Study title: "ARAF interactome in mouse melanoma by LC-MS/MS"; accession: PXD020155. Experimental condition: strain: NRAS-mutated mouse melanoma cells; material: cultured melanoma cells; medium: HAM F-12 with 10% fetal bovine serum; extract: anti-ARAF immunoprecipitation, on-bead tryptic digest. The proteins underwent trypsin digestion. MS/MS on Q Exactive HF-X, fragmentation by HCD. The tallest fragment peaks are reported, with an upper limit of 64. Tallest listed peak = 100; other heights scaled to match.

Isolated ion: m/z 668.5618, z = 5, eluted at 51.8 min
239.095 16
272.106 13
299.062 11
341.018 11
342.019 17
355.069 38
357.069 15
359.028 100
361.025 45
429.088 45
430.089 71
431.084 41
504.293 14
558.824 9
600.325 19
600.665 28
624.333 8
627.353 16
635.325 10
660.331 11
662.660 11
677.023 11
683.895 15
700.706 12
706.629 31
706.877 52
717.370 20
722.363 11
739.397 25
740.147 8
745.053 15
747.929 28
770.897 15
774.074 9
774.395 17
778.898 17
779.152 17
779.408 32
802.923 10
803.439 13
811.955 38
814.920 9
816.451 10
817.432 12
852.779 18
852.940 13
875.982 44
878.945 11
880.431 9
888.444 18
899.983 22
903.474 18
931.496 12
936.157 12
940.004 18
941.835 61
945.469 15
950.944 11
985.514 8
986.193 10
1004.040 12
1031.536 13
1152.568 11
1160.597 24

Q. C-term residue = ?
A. The residue is lysine (K).

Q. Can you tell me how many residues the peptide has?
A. A total of 29 residues.

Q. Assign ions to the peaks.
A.
mz,ion
558.824,y9(2+)
627.353,y10(2+)
683.895,y11(2+)
747.929,y12(2+)
811.955,y13(2+)
875.982,y14(2+)
940.004,y15(2+)
1004.040,y16(2+)
745.053,y18(3+)
1160.597,y19(2+)
774.074,y19(3+)
852.779,y21(3+)
941.835,y24(3+)
985.514,y25(3+)
903.474,b24(3+)
803.439,y13-NH3(2+)
931.496,y15-NH3(2+)
722.363,b14-NH3(2+)
504.293,PGIHV internal

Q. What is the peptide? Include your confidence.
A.
* LIGTMPGIHVSPEQQQQQLHSLREQVRTK | very high, 99%

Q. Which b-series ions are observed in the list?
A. b24.

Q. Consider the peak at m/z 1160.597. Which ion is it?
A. m/z: 1160.597 | Ion: y19(2+) | Description: the last 19 residues (SPEQQQQQLHSLREQVRTK), charge 2+

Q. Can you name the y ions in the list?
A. y9, y10, y11, y12, y13, y14, y15, y16, y18, y19, y21, y24 and y25.

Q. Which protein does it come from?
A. Mediator of RNA polymerase II transcription subunit 9 (Med9, Q8VCS6), residues 96 to 124.